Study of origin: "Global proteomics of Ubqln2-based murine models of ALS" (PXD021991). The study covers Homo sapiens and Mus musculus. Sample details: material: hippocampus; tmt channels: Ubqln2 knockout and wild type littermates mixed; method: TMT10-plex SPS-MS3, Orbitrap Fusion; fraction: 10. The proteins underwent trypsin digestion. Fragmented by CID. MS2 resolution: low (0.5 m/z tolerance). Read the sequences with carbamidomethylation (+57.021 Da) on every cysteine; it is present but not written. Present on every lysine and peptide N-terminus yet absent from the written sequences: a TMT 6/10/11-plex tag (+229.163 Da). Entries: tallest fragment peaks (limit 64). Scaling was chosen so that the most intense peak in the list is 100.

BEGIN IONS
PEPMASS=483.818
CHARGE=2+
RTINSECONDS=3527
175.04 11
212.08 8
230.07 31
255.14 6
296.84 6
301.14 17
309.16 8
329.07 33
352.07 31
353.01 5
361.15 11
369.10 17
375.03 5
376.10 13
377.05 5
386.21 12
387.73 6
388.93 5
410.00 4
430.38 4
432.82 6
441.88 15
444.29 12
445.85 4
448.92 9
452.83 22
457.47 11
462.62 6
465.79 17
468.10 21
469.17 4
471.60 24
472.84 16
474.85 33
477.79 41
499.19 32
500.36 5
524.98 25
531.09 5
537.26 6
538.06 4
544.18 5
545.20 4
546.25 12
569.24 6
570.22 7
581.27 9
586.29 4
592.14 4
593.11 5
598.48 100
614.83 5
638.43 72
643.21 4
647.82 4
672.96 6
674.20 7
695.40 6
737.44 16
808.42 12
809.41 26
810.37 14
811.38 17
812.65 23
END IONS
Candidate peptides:
* VGIVPPR (high, 99%)
PTMs: only the fixed ones | Calculated monoisotopic mass: 965.6225 Da | Bonds covered: 6 of 6 | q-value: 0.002 | Source protein: Pleckstrin homology domain-containing family A member 6 (Plekha6, Q7TQG1) | Position in protein: 892-898 | Neutral mass: 965.621 Da | Residues the ladder does not order: none
Interpreted peaks: 175.04 = y1 | 301.14 = a1 | 329.07 = b1 | 352.07 = y3-NH3 | 353.01 = y3-NH3 13C | 369.10 = y3 | 386.21 = b2 | 468.10 = y4 | 469.17 = y4 13C | 474.85 = p-H2O++ | 499.19 = b3 | 500.36 = b3 13C | 581.27 = y5 | 598.48 = b4 | 638.43 = y6 | 695.40 = b5